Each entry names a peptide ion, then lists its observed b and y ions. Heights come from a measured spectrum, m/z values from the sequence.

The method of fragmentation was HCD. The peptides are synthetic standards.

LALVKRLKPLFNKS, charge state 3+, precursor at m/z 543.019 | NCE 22
(922.66;7) b8
(761.50;20) b13²⁺
(757.48;13) y13²⁺
(721.96;47) y12²⁺
(705.39;40) y6
(697.46;40) b12²⁺
(665.42;27) y11²⁺
(640.43;13) b11²⁺
(615.89;13) y10²⁺
(461.83;100) b8²⁺
(353.20;20) y6²⁺
(298.21;13) b3
(185.13;20) b2
(106.05;7) y1

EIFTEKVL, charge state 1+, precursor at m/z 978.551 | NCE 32
(849.51;7) y7
(847.46;100) b7
(748.39;12) b6
(736.42;8) y6
(620.29;23) b5
(589.36;15) y5
(491.25;27) b4
(390.20;33) b3
(359.27;45) y3
(243.13;59) b2

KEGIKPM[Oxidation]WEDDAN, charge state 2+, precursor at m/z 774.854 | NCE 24
(1420.60;3) y12
(1416.65;2) b12
(1345.61;1) b11
(1291.56;6) y11
(1230.58;5) b10
(1121.46;9) y9
(1115.56;8) b9
(993.36;38) y8
(986.51;5) b8
(800.43;6) b7
(749.27;7) y6
(708.83;100) b12²⁺
(673.31;56) b11²⁺
(615.79;22) b10²⁺
(563.19;4) y5
(558.28;6) b9²⁺
(556.35;57) b5
(434.15;5) y4
(428.25;22) b4
(319.12;4) y3
(315.17;1) b3
(258.14;8) b2
(204.10;7) y2
(133.06;12) y1

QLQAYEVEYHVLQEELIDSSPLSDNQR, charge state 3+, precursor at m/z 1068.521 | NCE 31
(1843.90;4) y16
(1730.82;3) y15
(1602.76;8) y14
(1473.74;19) b12
(1360.65;4) b11
(1344.68;20) y12
(1261.58;2) b10
(1236.60;4) b21²⁺
(1236.11;2) y21²⁺
(1231.59;37) y11
(1118.51;73) y10
(1040.52;2) y18²⁺
(1003.48;67) y9
(961.46;1) b8
(930.44;4) b15²⁺
(922.46;11) y16²⁺
(916.45;37) y8
(865.92;1) b14²⁺
(832.42;2) b7
(829.42;100) y7
(801.88;2) y14²⁺
(801.40;4) b13²⁺
(737.37;4) b12²⁺
(733.35;6) b6
(732.36;8) y6
(672.84;2) y12²⁺
(619.28;25) y5
(604.31;1) b5
(532.25;10) y4
(441.25;9) b4
(417.22;39) y3
(415.21;9) y7²⁺
(370.21;21) b3
(303.18;4) y2
(242.15;29) b2
(175.12;10) y1

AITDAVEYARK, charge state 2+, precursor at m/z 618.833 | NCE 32
(1165.62;1) y10
(1090.55;2) b10
(1052.54;100) y9
(951.49;45) y8
(934.45;3) b9
(836.46;44) y7
(765.43;49) y6
(700.35;1) b7
(666.36;65) y5
(583.31;9) y10²⁺
(571.31;3) b6
(537.31;29) y4
(526.77;57) y9²⁺
(476.25;8) y8²⁺
(472.24;11) b5
(418.73;14) y7²⁺
(401.20;10) b4
(374.25;9) y3
(303.21;5) y2
(286.18;11) b3
(185.13;52) b2
(147.11;7) y1

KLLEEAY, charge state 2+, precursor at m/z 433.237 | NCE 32
(684.39;19) b6
(613.36;20) b5
(484.31;9) b4
(355.27;7) b3
(253.12;13) y2
(242.19;3) b2
(182.08;100) y1

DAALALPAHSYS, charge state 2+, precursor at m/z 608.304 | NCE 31
(1029.54;2) y10
(958.50;9) y9
(845.42;27) y8
(774.38;26) y7
(661.29;68) y6
(564.24;3) y5
(555.31;3) b6
(493.20;20) y4
(442.23;26) b5
(387.69;2) y7²⁺
(371.19;27) b4
(331.15;2) y6²⁺
(258.11;100) b3
(187.07;55) b2
(106.05;2) y1

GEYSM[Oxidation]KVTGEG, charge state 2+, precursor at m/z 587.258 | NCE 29
(987.45;33) y9
(969.43;18) b9
(912.41;32) b8
(824.38;57) y8
(811.37;26) b7
(737.35;20) y7
(712.30;5) b6
(590.31;18) y6
(584.20;4) b5
(549.74;11) b10²⁺
(494.23;57) y9²⁺
(485.22;22) b9²⁺
(456.71;22) b8²⁺
(437.17;6) b4
(412.69;3) y8²⁺
(363.15;17) y4
(350.13;11) b3
(262.10;15) y3
(205.08;8) y2
(187.07;100) b2

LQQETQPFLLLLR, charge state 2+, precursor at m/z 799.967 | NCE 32
(1357.78;42) y11
(1229.73;28) y10
(1100.68;42) y9
(999.63;24) y8
(871.58;100) y7
(774.52;4) y6
(728.36;2) b6
(627.46;5) y5
(600.30;3) b5
(514.37;10) y4
(499.25;6) b4
(436.29;3) y7²⁺
(401.29;12) y3
(370.21;10) b3
(288.20;6) y2
(242.15;35) b2
(175.12;9) y1

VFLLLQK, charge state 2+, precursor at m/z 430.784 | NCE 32
(761.49;48) y6
(614.42;100) y5
(501.34;50) y4
(473.31;1) b4
(388.26;57) y3
(360.23;8) b3
(275.17;45) y2
(247.14;49) b2
(147.11;13) y1

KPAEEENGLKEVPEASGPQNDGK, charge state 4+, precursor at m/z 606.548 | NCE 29
(1324.67;4) b12
(968.47;14) b9
(883.43;8) b17²⁺
(873.41;11) y9
(854.92;6) b16²⁺
(811.41;35) b15²⁺
(802.37;42) y8
(775.89;78) b14²⁺
(759.69;4) b22³⁺
(715.34;40) y7
(684.32;5) b6
(664.33;4) b19³⁺
(662.84;100) b12²⁺
(658.32;63) y6
(621.64;2) b18³⁺
(613.31;22) b11²⁺
(561.26;8) y5
(550.25;7) y11²⁺
(437.21;5) y9²⁺
(433.20;13) y4
(428.20;5) b8²⁺
(426.23;4) b4
(401.69;23) y8²⁺
(358.17;34) y7²⁺
(329.66;55) y6²⁺
(319.16;5) y3
(226.15;4) b2
(204.13;19) y2
(147.11;5) y1

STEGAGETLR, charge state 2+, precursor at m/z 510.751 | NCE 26
(832.42;75) y8
(703.37;100) y7
(646.35;23) y6
(575.31;70) y5
(518.29;11) y4
(467.24;10) y9²⁺
(446.19;7) b5
(416.71;12) y8²⁺
(389.25;23) y3
(375.15;6) b4
(323.68;4) y6²⁺
(318.13;6) b3
(288.20;5) y2
(189.09;46) b2
(175.12;7) y1